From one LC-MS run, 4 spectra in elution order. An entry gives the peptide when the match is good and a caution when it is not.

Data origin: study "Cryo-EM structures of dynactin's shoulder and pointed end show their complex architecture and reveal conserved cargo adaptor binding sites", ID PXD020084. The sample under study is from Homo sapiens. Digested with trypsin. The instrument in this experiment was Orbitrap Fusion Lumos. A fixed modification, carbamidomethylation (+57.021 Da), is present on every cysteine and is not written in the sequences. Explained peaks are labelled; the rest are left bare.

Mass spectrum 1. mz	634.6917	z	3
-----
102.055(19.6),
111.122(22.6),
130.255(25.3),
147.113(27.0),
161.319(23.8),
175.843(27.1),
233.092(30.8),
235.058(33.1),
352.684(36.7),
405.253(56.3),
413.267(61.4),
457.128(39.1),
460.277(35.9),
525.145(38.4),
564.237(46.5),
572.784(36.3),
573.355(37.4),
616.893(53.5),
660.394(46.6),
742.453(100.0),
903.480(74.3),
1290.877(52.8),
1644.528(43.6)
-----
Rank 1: unidentified

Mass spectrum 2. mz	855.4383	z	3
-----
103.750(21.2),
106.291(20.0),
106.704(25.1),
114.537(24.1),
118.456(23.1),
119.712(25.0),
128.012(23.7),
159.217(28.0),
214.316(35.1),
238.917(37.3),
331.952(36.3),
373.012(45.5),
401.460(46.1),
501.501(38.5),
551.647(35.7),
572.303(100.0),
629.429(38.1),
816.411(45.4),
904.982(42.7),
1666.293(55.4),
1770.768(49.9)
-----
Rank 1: not identified

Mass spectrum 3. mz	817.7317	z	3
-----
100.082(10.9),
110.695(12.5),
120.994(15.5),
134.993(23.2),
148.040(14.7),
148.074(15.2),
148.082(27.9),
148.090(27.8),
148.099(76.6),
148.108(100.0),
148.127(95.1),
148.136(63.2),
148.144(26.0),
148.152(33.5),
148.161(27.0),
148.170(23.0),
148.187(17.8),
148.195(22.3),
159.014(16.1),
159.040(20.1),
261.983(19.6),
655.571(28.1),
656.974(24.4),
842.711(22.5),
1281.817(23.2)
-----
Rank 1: no reliable match

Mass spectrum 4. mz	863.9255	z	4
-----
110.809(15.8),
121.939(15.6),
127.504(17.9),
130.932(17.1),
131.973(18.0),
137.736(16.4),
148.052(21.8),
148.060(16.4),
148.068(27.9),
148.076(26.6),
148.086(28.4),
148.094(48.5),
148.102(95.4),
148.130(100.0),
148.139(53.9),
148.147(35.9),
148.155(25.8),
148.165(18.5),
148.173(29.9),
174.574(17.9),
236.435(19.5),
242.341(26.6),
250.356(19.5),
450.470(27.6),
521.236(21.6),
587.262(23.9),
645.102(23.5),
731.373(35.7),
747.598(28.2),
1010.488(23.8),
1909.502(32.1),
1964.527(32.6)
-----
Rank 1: not identified